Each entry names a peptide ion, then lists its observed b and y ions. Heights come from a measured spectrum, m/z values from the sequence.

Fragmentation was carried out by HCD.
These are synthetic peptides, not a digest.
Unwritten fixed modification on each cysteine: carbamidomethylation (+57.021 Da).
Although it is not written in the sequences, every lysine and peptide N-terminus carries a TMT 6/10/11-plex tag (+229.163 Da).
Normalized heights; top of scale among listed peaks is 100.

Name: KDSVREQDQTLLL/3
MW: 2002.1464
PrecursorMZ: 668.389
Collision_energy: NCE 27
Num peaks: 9
132.102 11 y1
245.186 43 y2
351.731 18 b2^2
708.896 20 b8^2
772.925 9 b9^2
823.449 57 b10^2
879.991 100 b11^2
936.533 20 b12^2
1301.706 2 y11

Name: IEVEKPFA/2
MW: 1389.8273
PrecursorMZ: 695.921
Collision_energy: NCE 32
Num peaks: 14
237.123 1 y2
334.176 13 y3
343.254 40 b1
472.297 31 b2
529.337 100 b5^2
571.365 14 b3
577.863 8 b6^2
651.397 44 b7^2
691.434 27 y4
700.408 29 b4
820.477 11 y5
919.545 14 y6
1048.588 23 y7
1057.666 6 b5

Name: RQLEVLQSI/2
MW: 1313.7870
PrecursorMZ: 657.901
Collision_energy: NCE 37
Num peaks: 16
132.102 23 y1
219.134 30 y2
347.193 6 y3
378.732 88 b4^2
386.271 8 b1
428.266 62 b5^2
484.808 67 b6^2
514.330 3 b2
548.837 100 b7^2
592.353 22 b8^2
627.414 4 b3
756.457 30 b4
855.525 25 b5
968.609 24 b6
1096.668 8 b7
1183.700 2 b8

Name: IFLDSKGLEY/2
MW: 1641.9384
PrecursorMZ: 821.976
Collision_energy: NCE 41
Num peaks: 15
182.081 4 y1
343.254 94 b1
490.323 79 b2
581.865 11 b6^2
603.407 29 b3
610.376 16 b7^2
666.918 10 b8^2
718.434 100 b4
731.440 15 b9^2
805.466 19 b5
838.487 20 y5
925.519 69 y6
1040.546 21 y7
1153.630 15 y8
1300.699 28 y9

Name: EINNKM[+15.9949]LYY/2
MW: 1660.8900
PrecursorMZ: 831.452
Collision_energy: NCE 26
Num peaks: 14
345.145 2 y2
359.213 17 b1
472.297 12 b2
529.324 12 b5^2
586.340 8 b3
602.842 19 b6^2
659.384 52 b7^2
700.383 7 b4
740.915 100 b8^2
962.522 3 y5
1057.641 4 b5
1076.565 4 y6
1190.608 10 y7
1303.692 10 y8

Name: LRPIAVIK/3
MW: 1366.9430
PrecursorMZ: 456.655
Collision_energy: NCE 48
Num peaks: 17
250.181 11 b2^2
298.708 6 b3^2
343.254 52 b1
355.250 16 b4^2
376.276 100 y1
390.768 27 b5^2
440.303 11 b6^2
489.360 63 y2
499.355 16 b2
588.428 19 y3
596.408 6 b3
659.465 21 y4
709.492 8 b4
772.549 5 y5
780.529 19 b5
869.602 6 y6
879.598 11 b6